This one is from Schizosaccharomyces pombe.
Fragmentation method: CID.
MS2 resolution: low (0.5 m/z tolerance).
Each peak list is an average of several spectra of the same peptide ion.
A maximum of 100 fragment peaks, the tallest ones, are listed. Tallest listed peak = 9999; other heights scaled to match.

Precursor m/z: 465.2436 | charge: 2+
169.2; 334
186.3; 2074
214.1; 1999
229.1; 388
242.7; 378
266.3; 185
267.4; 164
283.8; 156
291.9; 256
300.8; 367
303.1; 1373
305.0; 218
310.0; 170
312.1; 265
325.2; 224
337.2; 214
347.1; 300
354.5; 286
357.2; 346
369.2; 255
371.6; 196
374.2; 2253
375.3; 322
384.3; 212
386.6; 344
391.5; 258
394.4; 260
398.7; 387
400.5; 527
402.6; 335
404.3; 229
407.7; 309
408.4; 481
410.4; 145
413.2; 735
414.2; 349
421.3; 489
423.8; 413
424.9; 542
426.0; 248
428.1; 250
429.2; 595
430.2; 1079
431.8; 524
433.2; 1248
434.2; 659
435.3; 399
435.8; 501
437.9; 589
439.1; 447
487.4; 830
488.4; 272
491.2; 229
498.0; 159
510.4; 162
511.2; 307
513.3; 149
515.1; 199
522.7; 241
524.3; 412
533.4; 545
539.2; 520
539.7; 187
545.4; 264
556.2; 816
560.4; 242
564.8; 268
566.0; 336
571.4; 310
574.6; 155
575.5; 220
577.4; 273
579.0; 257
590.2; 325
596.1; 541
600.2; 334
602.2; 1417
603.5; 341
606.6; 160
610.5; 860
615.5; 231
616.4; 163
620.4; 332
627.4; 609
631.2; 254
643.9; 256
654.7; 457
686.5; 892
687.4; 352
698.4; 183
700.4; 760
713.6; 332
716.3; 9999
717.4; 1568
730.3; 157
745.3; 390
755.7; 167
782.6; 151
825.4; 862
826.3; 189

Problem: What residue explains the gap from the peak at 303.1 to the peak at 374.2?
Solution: The peaks are 71.1 apart, matching alanine (A) with residue mass 71.0.

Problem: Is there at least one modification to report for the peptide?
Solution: Negative.

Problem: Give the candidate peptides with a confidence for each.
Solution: NVNDIAGAR (confidence 99%)

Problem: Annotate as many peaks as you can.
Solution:
716.3	y7
374.2	y4
214.1	b2
717.4	y7 iso1
602.2	y6
303.1	y3
487.4	y5
556.2	b5
539.2	b5-NH3
229.1	y2-NH3
375.3	y4 iso1
488.4	y5 iso1

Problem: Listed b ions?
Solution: b2 and b5.